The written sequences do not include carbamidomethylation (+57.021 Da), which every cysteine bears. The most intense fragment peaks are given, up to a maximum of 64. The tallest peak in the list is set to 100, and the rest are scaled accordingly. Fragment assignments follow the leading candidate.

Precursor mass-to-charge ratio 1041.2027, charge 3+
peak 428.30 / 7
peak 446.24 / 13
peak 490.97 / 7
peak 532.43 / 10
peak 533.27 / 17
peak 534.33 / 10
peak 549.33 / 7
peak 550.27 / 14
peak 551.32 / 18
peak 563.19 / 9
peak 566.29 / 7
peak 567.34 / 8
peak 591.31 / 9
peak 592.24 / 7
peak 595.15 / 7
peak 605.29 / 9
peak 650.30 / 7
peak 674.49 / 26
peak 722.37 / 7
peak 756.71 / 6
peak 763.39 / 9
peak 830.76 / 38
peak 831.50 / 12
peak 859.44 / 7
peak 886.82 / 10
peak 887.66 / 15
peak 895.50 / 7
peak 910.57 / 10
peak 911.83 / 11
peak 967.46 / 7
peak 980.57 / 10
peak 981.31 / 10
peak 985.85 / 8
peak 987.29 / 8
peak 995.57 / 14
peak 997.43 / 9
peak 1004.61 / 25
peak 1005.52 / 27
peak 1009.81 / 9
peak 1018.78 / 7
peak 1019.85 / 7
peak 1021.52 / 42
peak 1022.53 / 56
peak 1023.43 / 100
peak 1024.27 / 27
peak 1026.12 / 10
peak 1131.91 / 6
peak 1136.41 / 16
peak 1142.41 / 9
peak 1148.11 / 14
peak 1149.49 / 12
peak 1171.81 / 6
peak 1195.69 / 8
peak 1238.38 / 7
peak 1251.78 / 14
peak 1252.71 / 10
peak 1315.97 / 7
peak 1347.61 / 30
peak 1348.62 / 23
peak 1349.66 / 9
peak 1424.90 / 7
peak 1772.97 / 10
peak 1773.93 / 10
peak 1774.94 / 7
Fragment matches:
1347.61  y11+
674.49  y11++
830.76  y14++
1022.53  b9+
1251.78  y22-H2O++
1004.61  b9-H2O+
1005.52  b9-NH3+
722.37  b13-H2O++
887.66  y15++ or y7+
Likeliest peptide: DFEPLLPPLPDNIPESEEAMRIVCLVK
ID confidence: fairly confident
Formula: C140H225N33O43S2
Calculated monoisotopic mass: 3120.5875 Da
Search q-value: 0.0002
From protein: MAGUK p55 subfamily member 4 (MPP4, F6UMS3)
Protein positions: 133-159

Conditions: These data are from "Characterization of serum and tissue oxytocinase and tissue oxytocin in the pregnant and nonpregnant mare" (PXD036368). Species: Equus caballus. The sample was digested using trypsin. The instrument used was Orbitrap Fusion. Low-resolution MS/MS; allow 0.5 m/z on fragment masses.